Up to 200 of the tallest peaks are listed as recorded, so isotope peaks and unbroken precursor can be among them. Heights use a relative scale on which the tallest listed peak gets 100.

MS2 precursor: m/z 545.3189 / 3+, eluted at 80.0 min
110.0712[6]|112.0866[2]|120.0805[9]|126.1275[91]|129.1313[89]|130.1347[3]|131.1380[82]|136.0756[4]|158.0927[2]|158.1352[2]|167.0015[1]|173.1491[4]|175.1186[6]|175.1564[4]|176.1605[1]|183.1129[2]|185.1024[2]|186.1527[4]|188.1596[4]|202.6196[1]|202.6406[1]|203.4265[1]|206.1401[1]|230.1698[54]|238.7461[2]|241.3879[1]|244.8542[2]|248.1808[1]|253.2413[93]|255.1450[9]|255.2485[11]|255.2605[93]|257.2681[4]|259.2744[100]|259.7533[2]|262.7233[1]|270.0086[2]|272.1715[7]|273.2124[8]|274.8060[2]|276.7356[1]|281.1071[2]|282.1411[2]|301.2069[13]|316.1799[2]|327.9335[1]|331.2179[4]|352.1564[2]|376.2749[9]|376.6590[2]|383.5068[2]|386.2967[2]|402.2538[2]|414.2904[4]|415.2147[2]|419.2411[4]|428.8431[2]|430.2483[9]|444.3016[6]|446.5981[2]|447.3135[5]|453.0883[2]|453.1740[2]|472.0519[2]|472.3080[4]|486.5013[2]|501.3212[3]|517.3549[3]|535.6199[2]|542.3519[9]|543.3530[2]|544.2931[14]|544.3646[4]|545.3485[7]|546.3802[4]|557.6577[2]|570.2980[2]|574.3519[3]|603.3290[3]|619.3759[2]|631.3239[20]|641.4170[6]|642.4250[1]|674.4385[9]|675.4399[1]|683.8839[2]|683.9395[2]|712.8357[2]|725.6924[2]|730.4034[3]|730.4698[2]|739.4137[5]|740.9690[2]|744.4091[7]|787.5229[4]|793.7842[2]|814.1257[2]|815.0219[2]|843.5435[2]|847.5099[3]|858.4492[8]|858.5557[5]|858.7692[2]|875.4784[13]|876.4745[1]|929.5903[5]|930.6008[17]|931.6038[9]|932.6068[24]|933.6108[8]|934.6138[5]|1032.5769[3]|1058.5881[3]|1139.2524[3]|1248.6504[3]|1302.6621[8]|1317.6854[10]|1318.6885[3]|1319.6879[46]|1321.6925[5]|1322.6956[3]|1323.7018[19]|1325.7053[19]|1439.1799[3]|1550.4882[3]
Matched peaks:
175.12  y1+ +R
272.17  y2+ +P
419.24  y3+ +F
301.21  b1+ +[TMT6plex]-A
430.25  b2+ +E
631.32  b4+ +NS
744.41  b5+ +L
858.45  b6+ +N
158.09  y1-NH3+
255.15  y2-NH3+
273.21  a1+
402.25  a2+
603.33  a4+
112.09  immonium R-NH3
120.08  immonium F
230.17  tag ion
126.13  tag reporter
129.13  tag reporter
130.13  tag reporter
131.14  tag reporter
Assignment: [TMT6plex]-AENSLNK[TMT6plex]FPR - 90%
Modifications: a TMT 6/10/11-plex tag on the N-terminus and a TMT 6/10/11-plex tag on K7
Monoisotopic mass: 1632.9353 Da
Error: -0.3 ppm
Share of listed intensity explained: 37%
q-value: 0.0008
Protein: Uncharacterized protein (MGAL_10B075731, A0A8B6HFP0)
Location: 31-40

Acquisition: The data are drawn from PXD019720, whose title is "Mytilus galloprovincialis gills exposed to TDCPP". Source organism: Mytilus galloprovincialis. Conditions of this sample: run type: fraction series; material: gills; mixed conditions: control, solvent control (acetone) and TDCPP 10 µg/L at 7 and 28 days; extract: high pH reversed-phase peptide fraction; fraction: fraction 6. Digestion protease: trypsin. Instrument of acquisition: LTQ Orbitrap Elite.